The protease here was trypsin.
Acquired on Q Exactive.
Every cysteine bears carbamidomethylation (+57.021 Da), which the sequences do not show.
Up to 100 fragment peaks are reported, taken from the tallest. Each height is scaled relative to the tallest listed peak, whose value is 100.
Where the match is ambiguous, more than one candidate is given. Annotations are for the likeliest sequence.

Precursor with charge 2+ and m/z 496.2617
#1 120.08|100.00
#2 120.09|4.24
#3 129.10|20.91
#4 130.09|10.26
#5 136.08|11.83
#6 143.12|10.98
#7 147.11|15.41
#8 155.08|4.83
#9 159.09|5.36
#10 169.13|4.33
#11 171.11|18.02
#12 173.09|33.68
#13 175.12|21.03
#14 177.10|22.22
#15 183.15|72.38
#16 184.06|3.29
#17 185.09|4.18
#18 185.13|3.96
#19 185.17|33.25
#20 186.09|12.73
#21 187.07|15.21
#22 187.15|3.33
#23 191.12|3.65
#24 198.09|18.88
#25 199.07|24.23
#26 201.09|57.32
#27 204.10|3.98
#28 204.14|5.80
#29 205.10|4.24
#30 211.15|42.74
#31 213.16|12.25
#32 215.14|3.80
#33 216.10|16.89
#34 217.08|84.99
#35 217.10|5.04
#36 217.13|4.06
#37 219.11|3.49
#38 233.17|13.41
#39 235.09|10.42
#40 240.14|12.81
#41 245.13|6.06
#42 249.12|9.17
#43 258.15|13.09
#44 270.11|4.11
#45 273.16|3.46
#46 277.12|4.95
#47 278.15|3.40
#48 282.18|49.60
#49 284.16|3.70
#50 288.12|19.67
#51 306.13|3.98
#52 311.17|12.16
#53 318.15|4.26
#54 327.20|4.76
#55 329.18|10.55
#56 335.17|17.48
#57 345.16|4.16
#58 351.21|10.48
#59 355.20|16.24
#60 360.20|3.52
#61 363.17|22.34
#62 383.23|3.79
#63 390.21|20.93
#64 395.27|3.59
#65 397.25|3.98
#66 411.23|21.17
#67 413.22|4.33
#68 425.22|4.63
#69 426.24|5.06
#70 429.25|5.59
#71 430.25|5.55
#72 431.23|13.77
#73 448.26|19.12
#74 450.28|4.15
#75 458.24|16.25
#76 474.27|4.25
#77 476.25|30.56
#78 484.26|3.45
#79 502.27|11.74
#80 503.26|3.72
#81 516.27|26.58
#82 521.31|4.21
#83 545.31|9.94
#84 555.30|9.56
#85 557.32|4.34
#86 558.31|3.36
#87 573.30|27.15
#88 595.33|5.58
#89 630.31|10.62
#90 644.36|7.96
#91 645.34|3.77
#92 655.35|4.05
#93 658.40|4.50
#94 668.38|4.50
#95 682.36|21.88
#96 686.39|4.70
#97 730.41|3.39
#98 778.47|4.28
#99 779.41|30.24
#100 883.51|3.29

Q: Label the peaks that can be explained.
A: y2 +ES at 235.09 | y3 +A at 306.13 | y5 +PI at 516.27 | b2 +IG at 171.11 | b3 +S at 258.15 | b4 +A at 329.18 | b5 +F at 476.25 | b6 +P at 573.30 | b7 +I at 686.39 | y2-H2O at 217.08 | y3-H2O at 288.12 | b3-H2O at 240.14 | b4-H2O at 311.17 | b5-H2O at 458.24 | b6-H2O at 555.30 | b7-H2O at 668.38 | a2 at 143.12 | a5 at 448.26 | a6 at 545.31 | int(GSA-H2O) at 198.09 | int(GSA) at 216.10 | int(PIA) at 282.18 | int(GSAF) at 363.17 | int(PIAE) at 411.23 | int(AFPI) at 429.25 | immonium F at 120.08 | int(GSA) isotope at 217.10

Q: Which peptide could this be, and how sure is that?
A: IGSAFPIAES
Conf.: near certain

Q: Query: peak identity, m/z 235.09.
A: Identity of m/z 235.09: y2 - the last 2 residues (ES), charge 1+.

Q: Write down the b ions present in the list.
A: b2, b3, b4, b5, b6 and b7.